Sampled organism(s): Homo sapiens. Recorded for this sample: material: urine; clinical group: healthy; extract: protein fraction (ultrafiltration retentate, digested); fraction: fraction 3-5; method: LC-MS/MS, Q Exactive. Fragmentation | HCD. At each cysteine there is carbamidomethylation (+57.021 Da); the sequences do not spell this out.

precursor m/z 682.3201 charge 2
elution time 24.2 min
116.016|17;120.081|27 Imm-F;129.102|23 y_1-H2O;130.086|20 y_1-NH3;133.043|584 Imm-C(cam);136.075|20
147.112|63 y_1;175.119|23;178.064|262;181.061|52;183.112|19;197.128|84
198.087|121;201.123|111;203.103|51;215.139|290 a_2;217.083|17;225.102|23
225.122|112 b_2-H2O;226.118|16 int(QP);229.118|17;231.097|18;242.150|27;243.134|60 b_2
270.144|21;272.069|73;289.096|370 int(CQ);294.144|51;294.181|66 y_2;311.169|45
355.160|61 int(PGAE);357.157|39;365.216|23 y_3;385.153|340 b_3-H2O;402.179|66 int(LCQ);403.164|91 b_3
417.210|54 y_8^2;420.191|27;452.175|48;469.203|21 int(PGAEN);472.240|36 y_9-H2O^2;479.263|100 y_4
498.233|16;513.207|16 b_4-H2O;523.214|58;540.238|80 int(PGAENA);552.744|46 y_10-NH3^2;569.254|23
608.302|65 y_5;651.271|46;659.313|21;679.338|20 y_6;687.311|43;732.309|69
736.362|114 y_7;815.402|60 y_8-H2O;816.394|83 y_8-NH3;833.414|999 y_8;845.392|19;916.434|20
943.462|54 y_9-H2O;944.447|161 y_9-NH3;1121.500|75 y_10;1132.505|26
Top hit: ELCQPGAENAFK (confidence 99%)
Molecular formula: C58H90N16O20S | Calculated mass: 1362.6238 Da | Bonds covered: 10 of 11 | Protein: Collectrin (CLTRN, Q9HBJ8) | Taxon: Homo sapiens | Precursor neutral mass: 1362.626 Da | Stretches of unproven order: E1-L2